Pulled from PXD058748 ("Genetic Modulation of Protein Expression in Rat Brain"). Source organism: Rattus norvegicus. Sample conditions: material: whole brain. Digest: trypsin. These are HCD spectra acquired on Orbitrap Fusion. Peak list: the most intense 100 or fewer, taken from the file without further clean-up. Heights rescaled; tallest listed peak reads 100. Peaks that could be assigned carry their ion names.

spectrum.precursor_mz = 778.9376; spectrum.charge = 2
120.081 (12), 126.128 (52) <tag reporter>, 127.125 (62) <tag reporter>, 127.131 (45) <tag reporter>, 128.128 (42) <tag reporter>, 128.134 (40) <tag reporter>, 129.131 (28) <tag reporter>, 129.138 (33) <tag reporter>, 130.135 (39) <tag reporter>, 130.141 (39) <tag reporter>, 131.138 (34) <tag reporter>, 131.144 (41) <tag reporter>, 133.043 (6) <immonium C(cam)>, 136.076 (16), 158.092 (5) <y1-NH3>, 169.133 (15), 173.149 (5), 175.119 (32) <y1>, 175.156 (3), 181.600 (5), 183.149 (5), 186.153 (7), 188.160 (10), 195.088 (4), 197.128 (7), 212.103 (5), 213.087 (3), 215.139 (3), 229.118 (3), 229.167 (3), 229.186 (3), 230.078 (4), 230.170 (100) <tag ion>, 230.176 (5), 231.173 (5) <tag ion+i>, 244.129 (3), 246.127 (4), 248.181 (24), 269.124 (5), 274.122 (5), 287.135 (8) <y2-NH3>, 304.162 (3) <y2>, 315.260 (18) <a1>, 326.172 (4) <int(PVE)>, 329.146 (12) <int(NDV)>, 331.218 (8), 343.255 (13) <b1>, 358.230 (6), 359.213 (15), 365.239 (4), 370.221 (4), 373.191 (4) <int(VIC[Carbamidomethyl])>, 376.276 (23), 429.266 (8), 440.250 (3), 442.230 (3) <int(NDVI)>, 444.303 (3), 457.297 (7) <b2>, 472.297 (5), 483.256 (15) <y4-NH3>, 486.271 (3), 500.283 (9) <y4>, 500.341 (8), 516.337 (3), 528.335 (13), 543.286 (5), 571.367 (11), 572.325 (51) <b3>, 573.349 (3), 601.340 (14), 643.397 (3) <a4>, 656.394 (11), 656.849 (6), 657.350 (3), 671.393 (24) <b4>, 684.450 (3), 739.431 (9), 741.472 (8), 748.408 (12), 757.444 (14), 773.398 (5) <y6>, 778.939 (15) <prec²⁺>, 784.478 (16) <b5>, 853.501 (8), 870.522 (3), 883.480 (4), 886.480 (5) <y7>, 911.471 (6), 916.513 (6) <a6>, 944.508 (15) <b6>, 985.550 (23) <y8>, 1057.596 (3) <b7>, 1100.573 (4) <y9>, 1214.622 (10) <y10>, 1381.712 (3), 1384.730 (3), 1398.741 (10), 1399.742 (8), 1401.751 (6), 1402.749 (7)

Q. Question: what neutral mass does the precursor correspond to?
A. Result 1555.861 Da; calc: (m/z − 1.00728) × 2.

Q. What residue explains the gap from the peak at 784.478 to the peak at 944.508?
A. The residue matching the gap of 160.030 is cysteine (C) with carbamidomethylation, residue mass 160.031.

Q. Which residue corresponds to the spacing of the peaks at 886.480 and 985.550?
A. Gap: 99.070 | Match: valine (V) | Residue mass: 99.068

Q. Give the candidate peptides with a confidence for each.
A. [TMT6plex]-INDVIC[Carbamidomethyl]LPVER
Certainty: 0.99

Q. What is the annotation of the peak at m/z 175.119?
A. It is y1 at m/z 175.119: the last residue (R), charge 1+.

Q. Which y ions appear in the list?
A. y1, y2, y4, y6, y7, y8, y9 and y10.